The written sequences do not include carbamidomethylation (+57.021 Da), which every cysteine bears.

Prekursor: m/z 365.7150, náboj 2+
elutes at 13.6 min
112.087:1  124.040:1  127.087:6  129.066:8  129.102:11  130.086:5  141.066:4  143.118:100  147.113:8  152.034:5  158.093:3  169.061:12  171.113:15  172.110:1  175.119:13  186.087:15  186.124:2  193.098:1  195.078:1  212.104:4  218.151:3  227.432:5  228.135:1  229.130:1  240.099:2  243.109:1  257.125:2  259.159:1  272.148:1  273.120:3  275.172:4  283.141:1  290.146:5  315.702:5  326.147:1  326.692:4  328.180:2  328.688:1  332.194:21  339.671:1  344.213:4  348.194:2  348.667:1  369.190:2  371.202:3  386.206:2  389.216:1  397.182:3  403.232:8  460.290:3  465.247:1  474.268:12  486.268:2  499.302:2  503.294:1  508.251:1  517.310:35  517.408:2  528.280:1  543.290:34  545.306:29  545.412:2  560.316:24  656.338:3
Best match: GLGK[Carbamyl]GGAK (0.85); or other (0.15)
Chemical formula: C30H55N11O10 | Calculated monoisotopic mass: 729.4133 Da | Precursor mass error: +2.9 ppm | Explained intensity: 55% | Bonds covered: 6 of 7 | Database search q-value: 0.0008 | Residues the ladder does not order: G1-L2
Peak labels: internal GA = 129.07; y1-H2O = 129.10; y1-NH3 = 130.09; a2 = 143.12; y1 = 147.11; b2 = 171.11; internal GGA = 186.09; y2 = 218.15; b3 = 228.14; internal GK[Carbamyl] = 229.13; y6-NH3^2 = 272.15; y3 = 275.17; y7-NH3^2 = 328.69; y4 = 332.19; y5-NH3 = 486.27; y5 = 503.29; y6-NH3 = 543.29; y6 = 560.32

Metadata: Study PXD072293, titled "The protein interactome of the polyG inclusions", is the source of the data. In terms of species, the sample is from Homo sapiens. The sample: strain: HEK293T; material: cells; genotype: nuclear polyG-EGFP overexpression; treatment: transfection with polyG-EGFP plasmid; time: 48 hours post transfection; extract: purified sarcosyl-insoluble inclusion fraction. The peptides come from proteins digested with trypsin. The mass spectrometer used was timsTOF Pro, with HCD as the fragmentation method.